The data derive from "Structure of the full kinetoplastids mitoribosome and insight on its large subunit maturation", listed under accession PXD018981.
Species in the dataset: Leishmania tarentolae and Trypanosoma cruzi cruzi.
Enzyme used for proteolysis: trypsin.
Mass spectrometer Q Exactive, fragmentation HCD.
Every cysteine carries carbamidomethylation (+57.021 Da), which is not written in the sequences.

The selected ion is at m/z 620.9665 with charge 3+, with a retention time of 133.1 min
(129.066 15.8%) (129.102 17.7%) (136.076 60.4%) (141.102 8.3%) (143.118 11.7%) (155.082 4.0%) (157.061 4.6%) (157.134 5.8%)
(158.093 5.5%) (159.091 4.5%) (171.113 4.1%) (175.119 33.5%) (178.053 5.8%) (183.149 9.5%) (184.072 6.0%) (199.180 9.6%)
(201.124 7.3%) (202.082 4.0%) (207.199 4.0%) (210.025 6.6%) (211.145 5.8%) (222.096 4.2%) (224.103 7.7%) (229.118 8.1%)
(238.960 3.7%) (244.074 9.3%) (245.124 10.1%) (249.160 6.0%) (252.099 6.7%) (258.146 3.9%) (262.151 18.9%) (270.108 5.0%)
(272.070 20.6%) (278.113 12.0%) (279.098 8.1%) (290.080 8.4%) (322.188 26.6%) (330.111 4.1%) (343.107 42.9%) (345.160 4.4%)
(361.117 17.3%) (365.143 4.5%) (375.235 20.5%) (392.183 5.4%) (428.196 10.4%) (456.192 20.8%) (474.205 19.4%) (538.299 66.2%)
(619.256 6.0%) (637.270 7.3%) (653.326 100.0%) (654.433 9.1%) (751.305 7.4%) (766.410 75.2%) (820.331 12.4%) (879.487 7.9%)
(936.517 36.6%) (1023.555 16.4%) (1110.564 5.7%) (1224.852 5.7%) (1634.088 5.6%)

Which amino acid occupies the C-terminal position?
Arginine [R].

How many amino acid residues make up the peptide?
It has 16 residues.

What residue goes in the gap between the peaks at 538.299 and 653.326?
A difference of 115.027 is observed; it matches aspartate (D), residue mass 115.027.

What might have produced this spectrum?
ECALYNSSGLLDYISR [99%]

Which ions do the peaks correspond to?
653.326 = y(5)+, 766.410 = y(6)+, 538.299 = y(4)+, 136.076 = immonium Y, 343.107 = b(3)-H2O+, 936.517 = y(8)+, 175.119 = y(1)+, 456.192 = b(4)-H2O+, 272.070 = b(2)-H2O+, 375.235 = y(3)+, 474.205 = b(4)+, 262.151 = y(2)+, 361.117 = b(3)+, 1023.555 = y(9)+, 820.331 = b(7)-H2O+, 278.113 = internal YN, 143.118 = internal GL-CO, 245.124 = y(2)-NH3+, 290.080 = b(2)+, 229.118 = internal LD, 279.098 = internal DY, 879.487 = y(7)+, 751.305 = b(6)+, 201.124 = internal IS, 637.270 = b(5)+, 619.256 = b(5)-H2O+, 184.072 = internal NS-H2O, 158.093 = y(1)-NH3+, 392.183 = internal LDY, 365.143 = internal YNS, 345.160 = internal CAL, 171.113 = internal GL, 202.082 = internal NS, 258.146 = internal SGL

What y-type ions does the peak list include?
y1, y2, y3, y4, y5, y6, y7, y8 and y9.